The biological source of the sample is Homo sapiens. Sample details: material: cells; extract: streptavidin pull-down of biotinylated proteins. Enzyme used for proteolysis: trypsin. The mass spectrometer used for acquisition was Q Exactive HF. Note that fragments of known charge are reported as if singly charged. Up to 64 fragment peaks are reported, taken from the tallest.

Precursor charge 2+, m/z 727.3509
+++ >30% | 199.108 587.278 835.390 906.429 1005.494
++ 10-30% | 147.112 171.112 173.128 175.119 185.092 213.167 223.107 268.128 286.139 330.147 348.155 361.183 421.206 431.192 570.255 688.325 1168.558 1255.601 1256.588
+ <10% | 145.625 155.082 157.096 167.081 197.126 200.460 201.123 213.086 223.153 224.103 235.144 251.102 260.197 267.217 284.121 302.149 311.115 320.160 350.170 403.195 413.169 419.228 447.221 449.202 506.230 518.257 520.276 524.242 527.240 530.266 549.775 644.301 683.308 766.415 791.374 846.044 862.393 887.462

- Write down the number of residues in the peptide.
  13 residues long.

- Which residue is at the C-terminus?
  Arginine, written R.

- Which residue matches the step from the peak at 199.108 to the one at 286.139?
  Observed difference: 87.031. Matching residue: serine (S). Residue mass: 87.032.

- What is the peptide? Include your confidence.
  TPSYVAFTPEGER
Estimated confidence: confident, 99%

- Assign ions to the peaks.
  - 906.43: y8
- 1005.49: y9
- 835.39: y7
- 587.28: y5
- 199.11: b2
- 175.12: y1
- 1255.60: y11
- 268.13: b3-H2O
- 688.33: y6
- 361.18: y3
- 330.15: internal PSY-H2O
- 1168.56: y10
- 171.11: a2
- 286.14: b3
- 570.26: y5-NH3
- 223.11: internal SY-CO
- 348.16: internal PSY
- 431.19: b4-H2O
- 185.09: internal PS
- 421.21: a4
- 251.10: internal SY
- 449.20: b4
- 447.22: internal PSYV
- 320.16: internal AFT
- 413.17: internal PEGE
- 419.23: internal VAFT
- 167.08: internal PS-H2O
- 157.10: internal PS-CO
- 350.17: internal SYV
- 518.26: internal PSYVA
- 284.12: internal PEG
- 302.15: internal AFT-H2O
- 530.27: b5-H2O